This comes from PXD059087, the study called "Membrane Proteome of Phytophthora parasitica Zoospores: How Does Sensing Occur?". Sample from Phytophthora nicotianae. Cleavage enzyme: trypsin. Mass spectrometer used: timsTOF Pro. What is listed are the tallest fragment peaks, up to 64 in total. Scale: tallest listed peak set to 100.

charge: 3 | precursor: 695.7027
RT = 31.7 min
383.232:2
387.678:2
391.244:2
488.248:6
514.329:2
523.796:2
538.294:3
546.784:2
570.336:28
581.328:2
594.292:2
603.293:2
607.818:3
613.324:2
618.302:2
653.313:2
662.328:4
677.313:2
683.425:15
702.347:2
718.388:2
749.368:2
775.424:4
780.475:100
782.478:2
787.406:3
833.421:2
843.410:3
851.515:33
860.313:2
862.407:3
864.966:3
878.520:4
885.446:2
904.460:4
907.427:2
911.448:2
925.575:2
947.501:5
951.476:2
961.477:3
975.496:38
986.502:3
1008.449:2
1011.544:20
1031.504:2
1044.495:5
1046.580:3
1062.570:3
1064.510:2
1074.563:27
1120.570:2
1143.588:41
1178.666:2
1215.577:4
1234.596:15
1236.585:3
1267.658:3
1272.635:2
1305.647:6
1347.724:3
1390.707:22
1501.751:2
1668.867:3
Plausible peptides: {"LGADPHALEAVC[+57.0215]APLGLQPR": "very high, 99%"}
PTMs: carbamidomethylation on C12
Chemical formula: C91H149N27O27S
Calculated mass: 2084.0837 Da
Error: +1.2 ppm
Bond coverage: 11 of 19
Fragment assignments:
383.232:2 = ?
387.678:2 = ?
391.244:2 = ?
488.248:6 = b10(2+)
514.329:2 = ?
523.796:2 = ?
538.294:3 = ?
546.784:2 = ?
570.336:28 = y5
581.328:2 = ?
594.292:2 = ?
603.293:2 = ?
607.818:3 = ?
613.324:2 = ?
618.302:2 = ?
653.313:2 = b13(2+)
662.328:4 = b7
677.313:2 = ?
683.425:15 = y6
702.347:2 = ?
718.388:2 = ?
749.368:2 = ?
775.424:4 = b8
780.475:100 = y7
782.478:2 = ?
787.406:3 = ?
833.421:2 = ?
843.410:3 = ?
851.515:33 = y8
860.313:2 = ?
862.407:3 = ?
864.966:3 = y16(2+)
878.520:4 = ?
885.446:2 = ?
904.460:4 = b9
907.427:2 = ?
911.448:2 = ?
925.575:2 = ?
947.501:5 = a10
951.476:2 = ?
961.477:3 = ?
975.496:38 = b10
986.502:3 = y19(2+)
1008.449:2 = ?
1011.544:20 = y9
1031.504:2 = ?
1044.495:5 = ?
1046.580:3 = ?
1062.570:3 = ?
1064.510:2 = ?
1074.563:27 = b11
1120.570:2 = ?
1143.588:41 = ?
1178.666:2 = ?
1215.577:4 = ?
1234.596:15 = b12
1236.585:3 = ?
1267.658:3 = ?
1272.635:2 = ?
1305.647:6 = b13
1347.724:3 = ?
1390.707:22 = ?
1501.751:2 = ?
1668.867:3 = ?